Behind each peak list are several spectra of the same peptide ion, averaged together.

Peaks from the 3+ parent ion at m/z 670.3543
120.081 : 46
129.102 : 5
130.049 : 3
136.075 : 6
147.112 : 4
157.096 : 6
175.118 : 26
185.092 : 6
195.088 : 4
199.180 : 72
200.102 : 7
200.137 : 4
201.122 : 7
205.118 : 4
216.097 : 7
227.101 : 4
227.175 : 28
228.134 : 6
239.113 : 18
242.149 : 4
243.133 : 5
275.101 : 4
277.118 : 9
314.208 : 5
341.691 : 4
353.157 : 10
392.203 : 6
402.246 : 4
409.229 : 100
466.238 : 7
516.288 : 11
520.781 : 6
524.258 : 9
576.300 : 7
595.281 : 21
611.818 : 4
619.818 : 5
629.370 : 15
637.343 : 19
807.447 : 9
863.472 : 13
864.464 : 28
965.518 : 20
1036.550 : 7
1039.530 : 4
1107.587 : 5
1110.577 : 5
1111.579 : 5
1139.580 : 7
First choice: TVM[Oxidation]LLEAQAATGGIIDPHR (0.99)
Mods: oxidation on M3; Theoretical neutral mass: 2008.0412 Da; Share of listed intensity explained: 41%; Bonds covered: 10 of 18; Source protein: Desmoplakin (DSP, P15924); Order not shown by the fragments: T1-V2, M3-Q8, G13-I14, P17-H18
Annotation: y1 = 175.118, y3 = 409.229, y3²⁺ = 205.118, y4 = 524.258, y5 = 637.343, y7 = 807.447, y8 = 864.464, y9 = 965.518, y10 = 1036.550, y11 = 1107.587, b2 = 201.122, y3-NH3 = 392.203, internal TGG = 216.097, internal GGI = 228.134

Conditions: Derived from Homo sapiens. MS2 fragmentation method: HCD.